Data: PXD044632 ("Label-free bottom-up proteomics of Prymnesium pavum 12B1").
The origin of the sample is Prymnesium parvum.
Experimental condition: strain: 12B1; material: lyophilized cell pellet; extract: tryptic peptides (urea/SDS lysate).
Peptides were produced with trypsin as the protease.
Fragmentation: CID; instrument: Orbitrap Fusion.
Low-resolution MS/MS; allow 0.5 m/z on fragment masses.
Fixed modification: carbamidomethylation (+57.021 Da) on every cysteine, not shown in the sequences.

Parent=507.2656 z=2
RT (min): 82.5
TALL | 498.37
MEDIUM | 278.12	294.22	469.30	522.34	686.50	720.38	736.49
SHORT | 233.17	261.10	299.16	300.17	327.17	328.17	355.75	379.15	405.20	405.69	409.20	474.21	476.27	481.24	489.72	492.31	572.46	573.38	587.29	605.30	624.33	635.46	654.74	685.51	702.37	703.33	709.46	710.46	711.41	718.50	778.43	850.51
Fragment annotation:
y2 294.22
y3 409.20
y4 522.34
y5 635.46
y6 736.49
b2 278.12
b3 379.15
b4 492.31
b5 605.30
b6 720.38
y6-H2O 718.50
b2-NH3 261.10
b4-H2O 474.21
b5-H2O 587.29
b6-H2O 702.37
b6-NH3 703.33
prec-H2O^2 498.37
Putative peptide: YNTLLDFK - confident, 99%
Calculated mass: 1012.5229 Da
Mass error: -6.2 ppm
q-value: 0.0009
Residues the ladder does not order: Y1-N2, F7-K8